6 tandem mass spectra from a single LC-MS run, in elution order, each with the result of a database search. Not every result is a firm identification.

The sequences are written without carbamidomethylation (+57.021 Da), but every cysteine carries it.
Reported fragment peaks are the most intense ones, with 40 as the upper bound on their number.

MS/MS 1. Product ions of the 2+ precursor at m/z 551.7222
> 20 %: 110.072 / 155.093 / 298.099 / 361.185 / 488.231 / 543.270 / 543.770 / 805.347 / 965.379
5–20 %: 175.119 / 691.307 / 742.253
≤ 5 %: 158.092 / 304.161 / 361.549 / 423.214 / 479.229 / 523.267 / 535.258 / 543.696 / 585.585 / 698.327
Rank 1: HCNSQN(deam)GER, probability 98%
Modifications: deamidation on N6; Theoretical neutral mass: 1101.4258 Da; Precursor mass error: +3.7 ppm; Share of listed intensity explained: 64%; Species: Homo sapiens; Stretches of unproven order: S4-N6
Peaks accounted for:
* 110.072 = Imm-H
* 158.092 = y1-NH3
* 175.119 = y1
* 298.099 = b2
* 304.161 = y2
* 361.185 = y3
* 691.307 = y6
* 742.253 = b6
* 805.347 = y7
* 965.379 = y8

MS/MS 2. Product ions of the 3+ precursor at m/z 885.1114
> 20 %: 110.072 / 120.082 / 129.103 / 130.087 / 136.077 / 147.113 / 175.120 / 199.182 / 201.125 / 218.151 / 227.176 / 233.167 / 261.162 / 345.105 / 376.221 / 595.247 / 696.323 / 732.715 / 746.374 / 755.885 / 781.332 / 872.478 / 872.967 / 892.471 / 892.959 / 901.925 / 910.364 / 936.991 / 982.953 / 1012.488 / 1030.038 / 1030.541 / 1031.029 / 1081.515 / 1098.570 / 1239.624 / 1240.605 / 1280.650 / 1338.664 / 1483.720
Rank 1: DNDLHWEPIRDPAGGQYLTVSAAK, probability 90%
Modifications: none; Theoretical neutral mass: 2652.2932 Da; Precursor mass error: +7.2 ppm; Share of listed intensity explained: 57%; Species: Homo sapiens; Stretches of unproven order: D1-D3, P8-D11, P12-Y17, L18-V20, S21-A22
Peaks accounted for:
* 110.072 = Imm-H
* 129.103 = y1-H2O
* 130.087 = y1-NH3
* 136.077 = Imm-Y
* 147.113 = y1
* 201.125 = y2-NH3
* 218.151 = y2
* 345.105 = b3
* 376.221 = y4
* 595.247 = b5
* 696.323 = b11 2+
* 781.332 = b6
* 872.478 = y17 2+
* 910.364 = b7
* 936.991 = y18 2+
* 982.953 = b17 2+
* 1030.038 = y19 2+
* 1030.541 = y19 2+ 13C
* 1081.515 = b19-NH3 2+
* 1098.570 = y20 2+

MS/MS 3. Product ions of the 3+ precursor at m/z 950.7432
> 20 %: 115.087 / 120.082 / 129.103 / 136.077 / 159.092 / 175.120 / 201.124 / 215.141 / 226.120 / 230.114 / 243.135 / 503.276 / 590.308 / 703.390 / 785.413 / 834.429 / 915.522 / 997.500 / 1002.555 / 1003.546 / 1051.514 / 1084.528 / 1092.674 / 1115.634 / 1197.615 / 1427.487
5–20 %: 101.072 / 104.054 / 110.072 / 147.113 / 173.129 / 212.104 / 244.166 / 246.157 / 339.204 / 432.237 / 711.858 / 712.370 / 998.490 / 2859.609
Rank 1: TQTDFNDMEDDDPQISYMISAWAR with an M+1 precursor, probability 70% or TQTDFNDMEDDDPQ(deam)ISYMISAWAR, probability 10% or TQTDFN(deam)DMEDDDPQISYMISAWAR, probability 10%
Species: Homo sapiens
Peaks accounted for under the best match:
* 101.072 = Imm-Q
* 104.054 = Imm-M
* 120.082 = Imm-F
* 136.077 = Imm-Y
* 159.092 = Imm-W
* 173.129 = internal IS-CO
* 175.120 = y1
* 201.124 = internal IS
* 212.104 = b2-H2O
* 226.120 = internal PQ
* 230.114 = b2
* 246.157 = y2
* 339.204 = internal PQI
* 432.237 = y3
* 503.276 = y4
* 590.308 = y5
* 703.390 = y6
* 711.858 = y12 2+
* 834.429 = y7
* 997.500 = y8
* 1084.528 = y9
* 1197.615 = y10
* 1427.487 = b12

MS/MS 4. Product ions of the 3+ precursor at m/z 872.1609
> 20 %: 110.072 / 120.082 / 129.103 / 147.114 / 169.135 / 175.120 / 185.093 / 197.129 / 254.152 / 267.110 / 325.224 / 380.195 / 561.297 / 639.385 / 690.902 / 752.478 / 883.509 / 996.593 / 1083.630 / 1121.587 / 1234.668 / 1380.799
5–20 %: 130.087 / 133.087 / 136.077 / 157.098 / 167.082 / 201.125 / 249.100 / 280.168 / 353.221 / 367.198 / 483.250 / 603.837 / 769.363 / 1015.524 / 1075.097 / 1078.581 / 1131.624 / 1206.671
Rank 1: VGPVLSVSHGMGIPSISIMLHELIK, probability 99%
Modifications: none; Theoretical neutral mass: 2613.4386 Da; Precursor mass error: +8.5 ppm; Share of listed intensity explained: 80%; Species: Homo sapiens; Stretches of unproven order: V1-G2, L5-G12, P14-I16, H21-I24
Peaks accounted for:
* 110.072 = Imm-H
* 129.103 = a2
* 130.087 = y1-NH3
* 147.114 = y1
* 157.098 = b2
* 167.082 = internal PS-H2O
* 169.135 = internal PV-CO
* 185.093 = internal PS
* 197.129 = internal PV
* 201.125 = internal LS
* 249.100 = internal HE-H2O
* 254.152 = b3
* 267.110 = internal HE
* 325.224 = a4
* 353.221 = b4
* 380.195 = internal LHE
* 561.297 = b12 2+
* 639.385 = y5
* 690.902 = y12 2+
* 752.478 = y6
* 883.509 = y7
* 996.593 = y8
* 1083.630 = y9
* 1121.587 = b12
* 1131.624 = y21 2+
* 1206.671 = a13
* 1234.668 = b13
* 1380.799 = y12

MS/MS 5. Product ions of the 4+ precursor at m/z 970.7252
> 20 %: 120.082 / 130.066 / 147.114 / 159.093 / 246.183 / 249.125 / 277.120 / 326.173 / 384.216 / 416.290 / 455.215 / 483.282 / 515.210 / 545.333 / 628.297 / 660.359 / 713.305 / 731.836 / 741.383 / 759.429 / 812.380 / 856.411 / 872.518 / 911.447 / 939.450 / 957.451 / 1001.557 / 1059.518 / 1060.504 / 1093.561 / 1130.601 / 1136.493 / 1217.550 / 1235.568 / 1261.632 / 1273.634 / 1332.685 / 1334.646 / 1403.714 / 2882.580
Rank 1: EFFPLDESGNVVPSDTNILDTWAAMEELVDEGLVK, probability 90%
Modifications: none; Theoretical neutral mass: 3878.8448 Da; Precursor mass error: +6.9 ppm; Share of listed intensity explained: 72%; Species: Homo sapiens; Stretches of unproven order: E1-F2, F3-N10, P13-W22, G32-L33
Peaks accounted for:
* 120.082 = Imm-F
* 147.114 = y1
* 159.093 = Imm-W
* 246.183 = y2
* 249.125 = a2
* 277.120 = b2
* 326.173 = internal PLD
* 416.290 = y4
* 455.215 = internal PLDE
* 515.210 = internal PSDTN
* 545.333 = y5
* 628.297 = internal PSDTNI
* 660.359 = y6
* 759.429 = y7
* 872.518 = y8
* 1001.557 = y9
* 1130.601 = y10
* 1136.493 = b10
* 1217.550 = b11-H2O
* 1235.568 = b11
* 1261.632 = y11
* 1273.634 = y23 2+
* 1332.685 = y12
* 1334.646 = b12
* 1403.714 = y13

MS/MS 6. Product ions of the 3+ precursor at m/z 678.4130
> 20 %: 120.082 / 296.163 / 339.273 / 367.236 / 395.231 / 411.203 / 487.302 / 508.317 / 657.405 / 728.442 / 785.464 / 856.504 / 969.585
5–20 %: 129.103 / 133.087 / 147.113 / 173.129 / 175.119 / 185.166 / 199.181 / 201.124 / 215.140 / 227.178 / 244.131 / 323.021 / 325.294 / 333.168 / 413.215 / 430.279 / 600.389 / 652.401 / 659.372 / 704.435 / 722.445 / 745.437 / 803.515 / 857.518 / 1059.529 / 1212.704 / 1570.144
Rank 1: (pyro)-QALVLLTVSGVLAGAGLGAALR, probability 99%
Modifications: cyclisation to pyroglutamate on the N-terminus; Theoretical neutral mass: 2032.2045 Da; Precursor mass error: +6.2 ppm; Share of listed intensity explained: 76%; Species: Homo sapiens; Stretches of unproven order: Q1-L3, L6-T7, S9-V11, A19-L21
Peaks accounted for:
* 173.129 = internal TV-CO
* 175.119 = y1
* 199.181 = internal LL-CO
* 201.124 = internal TV
* 215.140 = internal LT
* 227.178 = internal LL
* 244.131 = internal VSG
* 296.163 = b3
* 367.236 = a4
* 395.231 = b4
* 430.279 = y4
* 487.302 = y5
* 508.317 = b5
* 600.389 = y6
* 657.405 = y7
* 704.435 = b7-H2O
* 722.445 = b7
* 728.442 = y8
* 785.464 = y9
* 803.515 = b8-H2O
* 856.504 = y10
* 969.585 = y11
* 1212.704 = y14

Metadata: The material is from Homo sapiens. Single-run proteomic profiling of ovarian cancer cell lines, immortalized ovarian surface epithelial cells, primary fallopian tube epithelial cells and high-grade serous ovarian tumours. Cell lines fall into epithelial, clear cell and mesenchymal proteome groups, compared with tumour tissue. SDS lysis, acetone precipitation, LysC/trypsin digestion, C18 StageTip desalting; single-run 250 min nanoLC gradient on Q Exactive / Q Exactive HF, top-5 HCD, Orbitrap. Experimental condition: material: cell line; clinical group: cervical cancer; strain: ME180. Enzyme: trypsin. Fragmentation | HCD.